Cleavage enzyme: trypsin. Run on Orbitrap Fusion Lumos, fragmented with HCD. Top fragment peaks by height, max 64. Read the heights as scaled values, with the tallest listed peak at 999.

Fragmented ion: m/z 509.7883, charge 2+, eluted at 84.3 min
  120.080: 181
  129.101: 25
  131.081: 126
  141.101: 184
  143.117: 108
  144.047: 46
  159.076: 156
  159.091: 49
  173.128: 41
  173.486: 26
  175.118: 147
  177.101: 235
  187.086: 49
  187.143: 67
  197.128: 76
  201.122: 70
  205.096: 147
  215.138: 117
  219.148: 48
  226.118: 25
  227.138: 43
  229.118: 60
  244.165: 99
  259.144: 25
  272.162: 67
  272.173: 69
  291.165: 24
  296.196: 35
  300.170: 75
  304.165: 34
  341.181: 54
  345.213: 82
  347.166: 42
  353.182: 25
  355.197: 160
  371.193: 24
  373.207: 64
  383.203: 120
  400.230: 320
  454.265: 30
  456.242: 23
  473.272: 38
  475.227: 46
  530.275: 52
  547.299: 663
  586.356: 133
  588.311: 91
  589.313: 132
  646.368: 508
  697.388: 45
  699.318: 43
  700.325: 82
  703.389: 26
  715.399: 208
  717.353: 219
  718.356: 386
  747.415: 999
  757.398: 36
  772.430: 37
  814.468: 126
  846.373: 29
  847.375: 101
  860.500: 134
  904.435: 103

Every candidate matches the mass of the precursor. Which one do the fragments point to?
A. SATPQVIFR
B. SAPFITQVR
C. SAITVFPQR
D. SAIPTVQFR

C, SAITVFPQR.

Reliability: very high, 99%
Assignments: 120.080 = imm(F); 131.081 = a2; 159.076 = b2; 173.128 = internal TV-28; 175.118 = y1; 187.143 = internal IT-28; 197.128 = internal IT-18; 201.122 = internal TV; 215.138 = internal IT; 226.118 = internal PQ; 244.165 = a3; 272.162 = b3; 345.213 = a4; 355.197 = b4-18; 373.207 = b4; 383.203 = y3-17; 400.230 = y3; 454.265 = b5-18; 530.275 = y4-17; 547.299 = y4; 646.368 = y5; 747.415 = y6; 860.500 = y7
Probable second peptide in the scan: LWELQGDR, 2+, precursor 508.76. Ions: 300.170 = b2; 347.166 = y3; 475.227 = y4; 588.311 = y5; 717.353 = y6